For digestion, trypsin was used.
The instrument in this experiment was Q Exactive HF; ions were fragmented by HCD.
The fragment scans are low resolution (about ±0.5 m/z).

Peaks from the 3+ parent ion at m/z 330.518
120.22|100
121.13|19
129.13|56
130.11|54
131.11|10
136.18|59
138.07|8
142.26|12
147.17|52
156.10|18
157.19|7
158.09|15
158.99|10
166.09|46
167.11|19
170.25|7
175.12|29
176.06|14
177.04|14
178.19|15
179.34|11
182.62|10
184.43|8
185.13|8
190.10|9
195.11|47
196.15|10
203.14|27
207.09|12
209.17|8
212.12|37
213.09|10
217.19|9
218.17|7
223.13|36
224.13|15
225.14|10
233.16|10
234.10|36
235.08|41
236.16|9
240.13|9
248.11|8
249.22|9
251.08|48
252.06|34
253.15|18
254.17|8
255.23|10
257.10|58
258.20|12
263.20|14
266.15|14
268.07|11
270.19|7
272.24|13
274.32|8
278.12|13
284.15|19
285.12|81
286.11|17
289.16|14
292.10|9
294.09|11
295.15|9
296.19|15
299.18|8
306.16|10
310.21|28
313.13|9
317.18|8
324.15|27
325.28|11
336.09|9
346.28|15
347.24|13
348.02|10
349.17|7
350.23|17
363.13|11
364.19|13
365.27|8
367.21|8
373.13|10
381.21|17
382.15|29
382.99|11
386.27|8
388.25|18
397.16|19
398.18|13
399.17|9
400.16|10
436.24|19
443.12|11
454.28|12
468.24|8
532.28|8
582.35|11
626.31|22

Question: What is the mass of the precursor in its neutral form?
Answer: 988.532 Da, the result of (m/z minus 1.00728) times 3.

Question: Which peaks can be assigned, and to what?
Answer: {"y1 +K": 147.17, "y2 +Y": 310.21, "y3 +S": 397.16, "y4 +A": 468.24, "y4^2": 235.08, "y5^2 +T": 285.12, "y6 +G": 626.31, "b3 +IIH": 364.19, "y1-18": 129.13, "imm(Y)": 136.18}

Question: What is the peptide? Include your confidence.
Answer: IIHGTASYK
Est. probability: 0.99

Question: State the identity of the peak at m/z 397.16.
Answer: Peak at m/z 397.16, assigned y3: the last 3 residues (SYK), charge 1+.

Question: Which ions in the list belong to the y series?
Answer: y1, y2, y3, y4, y5 and y6.

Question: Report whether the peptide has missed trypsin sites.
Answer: No site was missed.

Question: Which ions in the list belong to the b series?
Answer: b3.